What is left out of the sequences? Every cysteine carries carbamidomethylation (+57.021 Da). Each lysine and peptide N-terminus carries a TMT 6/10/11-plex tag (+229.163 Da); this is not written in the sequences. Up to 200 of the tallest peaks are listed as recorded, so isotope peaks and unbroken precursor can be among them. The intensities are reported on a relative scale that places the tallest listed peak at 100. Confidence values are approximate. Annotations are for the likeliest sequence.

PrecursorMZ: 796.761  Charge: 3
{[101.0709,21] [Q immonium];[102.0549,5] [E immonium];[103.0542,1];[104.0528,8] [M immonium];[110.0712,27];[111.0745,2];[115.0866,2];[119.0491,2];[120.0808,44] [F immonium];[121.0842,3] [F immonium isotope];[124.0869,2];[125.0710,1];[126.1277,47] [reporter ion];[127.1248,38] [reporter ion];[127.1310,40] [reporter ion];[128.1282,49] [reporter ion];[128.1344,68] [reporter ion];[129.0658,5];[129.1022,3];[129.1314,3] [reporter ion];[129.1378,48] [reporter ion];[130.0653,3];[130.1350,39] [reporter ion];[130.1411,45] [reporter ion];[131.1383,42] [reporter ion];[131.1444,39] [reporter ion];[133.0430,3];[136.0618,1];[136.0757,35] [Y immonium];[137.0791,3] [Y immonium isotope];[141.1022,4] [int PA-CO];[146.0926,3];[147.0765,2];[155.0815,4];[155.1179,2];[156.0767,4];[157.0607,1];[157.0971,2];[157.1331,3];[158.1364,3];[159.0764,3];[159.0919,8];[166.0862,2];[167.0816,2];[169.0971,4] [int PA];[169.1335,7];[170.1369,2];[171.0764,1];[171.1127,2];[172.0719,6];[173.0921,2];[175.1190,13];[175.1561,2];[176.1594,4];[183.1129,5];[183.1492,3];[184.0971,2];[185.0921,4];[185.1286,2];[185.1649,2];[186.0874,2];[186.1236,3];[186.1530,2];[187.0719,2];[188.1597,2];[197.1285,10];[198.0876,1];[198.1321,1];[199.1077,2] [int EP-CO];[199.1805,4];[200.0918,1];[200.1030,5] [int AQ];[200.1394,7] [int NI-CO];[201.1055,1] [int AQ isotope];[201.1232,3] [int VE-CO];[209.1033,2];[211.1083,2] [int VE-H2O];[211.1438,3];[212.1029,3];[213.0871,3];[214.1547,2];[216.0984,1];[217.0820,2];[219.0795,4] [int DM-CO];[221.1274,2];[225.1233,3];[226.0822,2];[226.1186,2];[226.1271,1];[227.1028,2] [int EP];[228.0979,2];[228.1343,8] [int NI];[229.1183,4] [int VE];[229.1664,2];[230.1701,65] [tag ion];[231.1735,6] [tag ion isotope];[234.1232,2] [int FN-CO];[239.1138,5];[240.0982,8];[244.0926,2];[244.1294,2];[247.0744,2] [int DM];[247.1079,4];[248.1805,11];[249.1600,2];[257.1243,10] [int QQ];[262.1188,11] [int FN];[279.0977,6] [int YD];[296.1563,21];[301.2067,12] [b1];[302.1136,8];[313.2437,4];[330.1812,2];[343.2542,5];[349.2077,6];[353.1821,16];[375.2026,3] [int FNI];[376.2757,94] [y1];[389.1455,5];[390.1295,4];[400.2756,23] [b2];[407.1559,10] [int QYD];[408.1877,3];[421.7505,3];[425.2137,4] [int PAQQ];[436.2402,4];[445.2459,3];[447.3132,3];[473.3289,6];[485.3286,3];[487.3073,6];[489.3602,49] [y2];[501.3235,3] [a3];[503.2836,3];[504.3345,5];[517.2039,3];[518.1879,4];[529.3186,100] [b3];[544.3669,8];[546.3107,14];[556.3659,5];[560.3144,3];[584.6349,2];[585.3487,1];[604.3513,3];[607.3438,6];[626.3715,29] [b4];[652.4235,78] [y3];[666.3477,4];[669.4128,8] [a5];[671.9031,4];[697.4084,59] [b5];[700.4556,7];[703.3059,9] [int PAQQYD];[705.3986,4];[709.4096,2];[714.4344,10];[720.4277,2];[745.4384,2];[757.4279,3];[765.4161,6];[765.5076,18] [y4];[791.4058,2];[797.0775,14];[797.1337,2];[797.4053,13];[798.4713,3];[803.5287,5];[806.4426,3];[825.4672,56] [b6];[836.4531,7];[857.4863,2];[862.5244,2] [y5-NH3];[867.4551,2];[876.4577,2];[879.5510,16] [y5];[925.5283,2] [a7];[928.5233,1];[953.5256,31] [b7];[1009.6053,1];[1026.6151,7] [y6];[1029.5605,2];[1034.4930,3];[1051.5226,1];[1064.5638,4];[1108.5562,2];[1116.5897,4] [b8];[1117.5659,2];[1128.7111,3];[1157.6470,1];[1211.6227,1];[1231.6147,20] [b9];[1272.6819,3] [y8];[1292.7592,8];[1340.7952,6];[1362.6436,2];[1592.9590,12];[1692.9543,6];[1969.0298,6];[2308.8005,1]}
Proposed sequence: AVEPAQQYDMFNIYIK
Probability: 0.99
PTMs: only the fixed ones
Molecular formula: C105[13C]8H172N22[15N]2O30S
Theoretical neutral mass: 2387.2601 Da
Intensity explained: 71%
Cleavages seen: 15 of 15
Neutral mass: 2387.261 Da

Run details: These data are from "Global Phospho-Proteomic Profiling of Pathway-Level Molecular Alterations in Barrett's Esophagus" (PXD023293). Taxonomy: Homo sapiens. Recorded for this sample: material: esophageal biopsy; multiplexed: Barrett's esophagus, paired adjacent normal and non-Barrett's control biopsies. The digestion used trypsin. Instrument = Q Exactive HF-X. Processing: isotope clusters collapsed and converted to charge 1; other peaks left as measured.